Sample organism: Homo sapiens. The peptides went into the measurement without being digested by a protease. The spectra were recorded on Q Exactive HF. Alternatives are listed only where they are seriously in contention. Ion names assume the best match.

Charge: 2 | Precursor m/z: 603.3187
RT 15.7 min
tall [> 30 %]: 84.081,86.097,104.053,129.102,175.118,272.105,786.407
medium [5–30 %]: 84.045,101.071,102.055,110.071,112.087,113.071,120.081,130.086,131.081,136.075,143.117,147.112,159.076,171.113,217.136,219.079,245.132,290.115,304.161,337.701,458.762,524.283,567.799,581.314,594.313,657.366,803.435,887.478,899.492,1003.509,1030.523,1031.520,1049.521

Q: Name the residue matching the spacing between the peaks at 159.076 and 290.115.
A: The distance between the peaks is 131.039, which fits the residue mass of methionine (M), 131.040.

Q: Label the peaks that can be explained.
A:
m/z 175.118: y1
m/z 304.161: y2
m/z 337.701: y5²⁺
m/z 803.435: y6
m/z 458.762: y7²⁺
m/z 524.283: y8²⁺
m/z 567.799: y9²⁺
m/z 159.076: b2
m/z 290.115: b3
m/z 1031.520: b9
m/z 657.366: y5-NH3
m/z 786.407: y6-NH3
m/z 899.492: y7-NH3
m/z 1030.523: y8-NH3
m/z 272.105: b3-H2O
m/z 131.081: a2
m/z 1003.509: a9
m/z 594.313: parent-H2O²⁺
m/z 217.136: internal ML-CO
m/z 219.079: internal SM
m/z 245.132: internal ML
m/z 84.045: imm. E-H2O
m/z 86.097: imm. L/I
m/z 102.055: imm. E
m/z 104.053: imm. M
m/z 112.087: imm. R-NH3

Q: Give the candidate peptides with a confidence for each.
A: {"ASMLETLRER": "very high"}

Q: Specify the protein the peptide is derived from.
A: Caveolae-associated protein 3 (CAVIN3, Q969G5), residues 33 to 42.

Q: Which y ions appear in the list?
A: y1, y2, y5, y6, y7, y8 and y9.

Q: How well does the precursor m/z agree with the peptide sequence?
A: Against the calculated m/z of 603.3190, the error is -0.5 ppm.